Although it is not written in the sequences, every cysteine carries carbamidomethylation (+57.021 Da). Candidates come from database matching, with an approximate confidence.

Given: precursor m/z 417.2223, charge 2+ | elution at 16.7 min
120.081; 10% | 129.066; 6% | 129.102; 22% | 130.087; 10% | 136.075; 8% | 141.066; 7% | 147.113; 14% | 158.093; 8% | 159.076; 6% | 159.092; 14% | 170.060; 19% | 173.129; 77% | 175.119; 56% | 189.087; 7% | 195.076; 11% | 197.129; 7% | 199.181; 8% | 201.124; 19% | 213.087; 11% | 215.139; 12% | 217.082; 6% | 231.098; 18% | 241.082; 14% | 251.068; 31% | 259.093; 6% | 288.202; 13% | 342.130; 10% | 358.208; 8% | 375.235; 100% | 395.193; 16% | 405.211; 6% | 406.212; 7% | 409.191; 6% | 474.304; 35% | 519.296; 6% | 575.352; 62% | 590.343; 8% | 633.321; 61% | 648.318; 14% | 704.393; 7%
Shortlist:
  EETVSLR (prob. 99%)
Modified residues: none; Calculated monoisotopic mass: 832.4290 Da; Mass error: +1.2 ppm; Matched intensity: 56%; Backbone bonds with an ion: 6 of 6; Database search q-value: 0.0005; From protein: Proteasome subunit beta type-1 (PSMB1, P20618); Residues: 233-239; Protein's organism: Homo sapiens
What each peak is:
120.081; 10% [unknown] | 129.066; 6% [unknown] | 129.102; 22% [unknown] | 130.087; 10% [unknown] | 136.075; 8% [unknown] | 141.066; 7% [unknown] | 147.113; 14% [unknown] | 158.093; 8% [y1-NH3] | 159.076; 6% [unknown] | 159.092; 14% [unknown] | 170.060; 19% [unknown] | 173.129; 77% [internal-TV-CO] | 175.119; 56% [y1] | 189.087; 7% [unknown] | 195.076; 11% [unknown] | 197.129; 7% [unknown] | 199.181; 8% [unknown] | 201.124; 19% [internal-TV] | 213.087; 11% [unknown] | 215.139; 12% [unknown] | 217.082; 6% [unknown] | 231.098; 18% [a2] | 241.082; 14% [b2-H2O] | 251.068; 31% [unknown] | 259.093; 6% [b2] | 288.202; 13% [y2] | 342.130; 10% [b3-H2O] | 358.208; 8% [y3-NH3] | 375.235; 100% [y3] | 395.193; 16% [unknown] | 405.211; 6% [unknown] | 406.212; 7% [unknown] | 409.191; 6% [unknown] | 474.304; 35% [y4] | 519.296; 6% [unknown] | 575.352; 62% [y5] | 590.343; 8% [unknown] | 633.321; 61% [unknown] | 648.318; 14% [unknown] | 704.393; 7% [y6]

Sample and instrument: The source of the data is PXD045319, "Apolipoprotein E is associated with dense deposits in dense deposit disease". The sample was taken from Homo sapiens. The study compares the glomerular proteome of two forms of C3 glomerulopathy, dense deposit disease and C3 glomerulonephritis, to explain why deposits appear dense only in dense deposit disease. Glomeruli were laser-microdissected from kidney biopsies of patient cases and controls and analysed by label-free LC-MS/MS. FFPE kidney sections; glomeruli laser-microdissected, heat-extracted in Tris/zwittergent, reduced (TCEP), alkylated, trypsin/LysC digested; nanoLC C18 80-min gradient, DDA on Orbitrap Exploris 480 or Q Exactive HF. Sample details: material: laser-microdissected glomeruli (FFPE kidney biopsy). The enzyme used for digestion was trypsin.